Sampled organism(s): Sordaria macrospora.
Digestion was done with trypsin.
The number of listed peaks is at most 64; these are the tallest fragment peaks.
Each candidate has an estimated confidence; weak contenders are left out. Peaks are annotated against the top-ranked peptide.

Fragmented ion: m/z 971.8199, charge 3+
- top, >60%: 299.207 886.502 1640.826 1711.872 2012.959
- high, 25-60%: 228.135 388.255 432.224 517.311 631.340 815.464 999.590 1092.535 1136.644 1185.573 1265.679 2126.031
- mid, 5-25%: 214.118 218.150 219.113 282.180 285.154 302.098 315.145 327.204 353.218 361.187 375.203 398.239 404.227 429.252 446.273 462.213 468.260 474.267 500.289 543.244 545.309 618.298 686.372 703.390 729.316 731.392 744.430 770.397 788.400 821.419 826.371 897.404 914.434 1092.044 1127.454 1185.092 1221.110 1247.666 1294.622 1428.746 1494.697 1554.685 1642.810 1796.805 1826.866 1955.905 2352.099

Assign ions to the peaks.
* 218.150 = y2 +AK
* 388.255 = y4 +GL
* 631.340 = y6 +NE
* 744.430 = y7 +L
* 815.464 = y8 +A
* 886.502 = y9 +A
* 999.590 = y10 +L
* 500.289 = y10^2
* 1136.644 = y11 +H
* 1265.679 = y12 +E
* 1428.746 = y13 +Y
* 1640.826 = y15 +PD
* 1711.872 = y16 +A
* 1826.866 = y17 +D
* 1955.905 = y18 +E
* 2012.959 = y19 +G
* 2126.031 = y20 +L
* 1092.044 = y21^2 +G
* 1185.092 = y22^2 +W
* 228.135 = b3 +LGG
* 327.204 = b4 +V
* 474.267 = b5 +F
* 545.309 = b6 +A
* 731.392 = b7 +W
* 788.400 = b8 +G
* 1247.666 = y12-H2O
* 2352.099 = y22-NH3
* 770.397 = b8-H2O
* 299.207 = a4
* 517.311 = a6
* 703.390 = a7
* 214.118 = internal GGV
* 219.113 = internal FA
* 302.098 = internal GED
* 315.145 = internal AWG
* 361.187 = internal GGVF
* 375.203 = internal GVFA
* 462.213 = internal FAWG

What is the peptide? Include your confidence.
LGGVFAWGLGEDAPDYEHLAALNEGLAK (prob. 0.99)